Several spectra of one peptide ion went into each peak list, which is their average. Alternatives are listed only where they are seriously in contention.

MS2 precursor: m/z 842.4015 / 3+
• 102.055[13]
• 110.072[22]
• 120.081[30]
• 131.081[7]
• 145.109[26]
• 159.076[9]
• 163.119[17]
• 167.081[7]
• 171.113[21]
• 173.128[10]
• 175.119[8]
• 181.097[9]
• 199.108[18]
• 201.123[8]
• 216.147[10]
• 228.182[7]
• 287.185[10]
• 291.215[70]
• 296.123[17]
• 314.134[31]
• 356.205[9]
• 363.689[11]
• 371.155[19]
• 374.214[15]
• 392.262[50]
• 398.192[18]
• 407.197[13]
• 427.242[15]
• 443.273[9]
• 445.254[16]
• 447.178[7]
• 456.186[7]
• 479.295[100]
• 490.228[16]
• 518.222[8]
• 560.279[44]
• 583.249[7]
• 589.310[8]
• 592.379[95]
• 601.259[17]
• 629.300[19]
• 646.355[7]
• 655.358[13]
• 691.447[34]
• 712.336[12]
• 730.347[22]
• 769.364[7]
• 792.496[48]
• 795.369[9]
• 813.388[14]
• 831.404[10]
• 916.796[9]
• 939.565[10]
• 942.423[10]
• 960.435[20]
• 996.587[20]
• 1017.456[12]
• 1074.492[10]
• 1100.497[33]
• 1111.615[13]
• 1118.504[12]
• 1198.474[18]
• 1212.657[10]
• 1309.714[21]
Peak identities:
- 479.295: y3
- 592.379: y4
- 291.215: y1
- 392.262: y2
- 792.496: y6
- 560.279: b5
- 691.447: y5
- 314.134: int. PTD
- 120.081: Imm-F
- 145.109: whole tag
- 730.347: b7-98
- 171.113: int. TP-28
- 1309.714: y11
- 960.435: b9-98
- 996.587: y8
- 629.300: b6-98
- 371.155: int. PTDG
- 1198.474: b11-18
- 199.108: int. TP
- 296.123: int. PTD-18
- 445.254: b4
- 427.242: b4-18
- 374.214: b3
- 102.055: Imm-E
- 655.358: y11^2
- 1111.615: y9
- 1017.456: b10-98
- 1118.504: b11-98
- 287.185: b2
- 173.128: int. TV-28
- 939.565: y7
- 1212.657: y10
- 216.147: b1
- 831.404: b8-98
- 159.076: int. AS
- 356.205: b3-18
- 181.097: int. TP-18
- 201.123: int. TV
- 518.222: int. PTDGF
- 646.355: y11-18^2
- 131.081: int. AS-28
Call: [iTRAQ4plex]-AASADS[Phospho]TTEGTPTDGFTVLSTK[iTRAQ4plex]
ID confidence: 0.70
Next best: [iTRAQ4plex]-AASADST[Phospho]TEGTPTDGFTVLSTK[iTRAQ4plex] (confidence 0.20); [iTRAQ4plex]-AASADSTT[Phospho]EGTPTDGFTVLSTK[iTRAQ4plex] (confidence 0.10)
The peaks do not settle the modification site.
Protein's organism: Mus musculus

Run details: Taxonomy: Mus musculus. Fragmentation type: HCD.